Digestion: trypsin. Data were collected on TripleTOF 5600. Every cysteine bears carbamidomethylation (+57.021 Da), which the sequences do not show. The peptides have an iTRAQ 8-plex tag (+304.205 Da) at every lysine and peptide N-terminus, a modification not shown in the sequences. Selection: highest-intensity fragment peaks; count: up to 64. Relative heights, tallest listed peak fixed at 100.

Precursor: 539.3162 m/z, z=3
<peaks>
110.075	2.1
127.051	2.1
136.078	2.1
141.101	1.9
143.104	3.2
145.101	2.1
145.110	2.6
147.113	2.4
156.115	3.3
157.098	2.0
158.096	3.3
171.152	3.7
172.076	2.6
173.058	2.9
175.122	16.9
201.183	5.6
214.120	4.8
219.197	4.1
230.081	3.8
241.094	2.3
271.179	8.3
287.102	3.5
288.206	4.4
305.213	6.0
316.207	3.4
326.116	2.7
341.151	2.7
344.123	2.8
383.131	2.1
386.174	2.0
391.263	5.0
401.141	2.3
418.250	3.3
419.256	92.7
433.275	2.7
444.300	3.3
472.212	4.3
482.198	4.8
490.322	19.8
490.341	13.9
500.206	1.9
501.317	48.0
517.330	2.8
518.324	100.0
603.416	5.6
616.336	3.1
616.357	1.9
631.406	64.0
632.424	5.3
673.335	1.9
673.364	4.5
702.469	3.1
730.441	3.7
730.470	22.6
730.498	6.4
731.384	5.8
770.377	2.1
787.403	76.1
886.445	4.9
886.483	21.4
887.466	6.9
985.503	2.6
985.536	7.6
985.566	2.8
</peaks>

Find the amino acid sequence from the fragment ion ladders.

Precursor: m/z 539.3162; charge: 3+; neutral mass: 1614.927 Da.

Reading the y ions from the C-terminus, with water plus a proton (19.018) as the start:
y1 175.122: +156.104 = R
y2 288.206: +113.084 = L/I
y ion 444.300: +156.094 = a gap that may be R, or G + V (this step gives no order)
y ion 501.317: +57.017 = G
y ion 616.336: +115.019 = D
y ion 673.364: +57.028 = G
y ion 787.403: +114.039 = a gap consistent with N, or G + G
y ion 886.483: +99.080 = V
y ion 985.536: +99.053 = V
What is left from the last y ion to MH+: 630.40 = a gap of unknown composition

The b series goes from the N-terminus, and its starting value is a proton (1.007):
b1 419.256: +418.249 = N with the terminal +304.21
b2 518.324: +99.068 = V
b3 631.406: +113.082 = L/I
b4 730.470: +99.064 = V

Reading, N- to C-terminus: NVLVV<gap 114.039>GDG<gap 156.094>LR (unresolved stretches are given as masses). L = Leu or Ile.

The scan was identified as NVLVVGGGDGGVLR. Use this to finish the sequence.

114.039 Da is GG, whose residues add up to 114.043.
156.094 Da is GV, whose residues add up to 156.090.
The peptide's calculated mass is 1614.936 Da.

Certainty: very high
Peak labels:
ion	m/z
b2	518.324
b1	419.256
y9	787.403
b3	631.406
y5	501.317
b4	730.470
y10	886.483
a2	490.322
y1	175.122
y2-NH3	271.179
y11	985.536
cleaved tag	305.213
a3	603.416
a1	391.263
int(VGG)	214.120
y7	673.364
y2	288.206
y4	444.300
y6	616.336
int(GD)	173.058
y9-NH3	770.377
int(VG)	157.098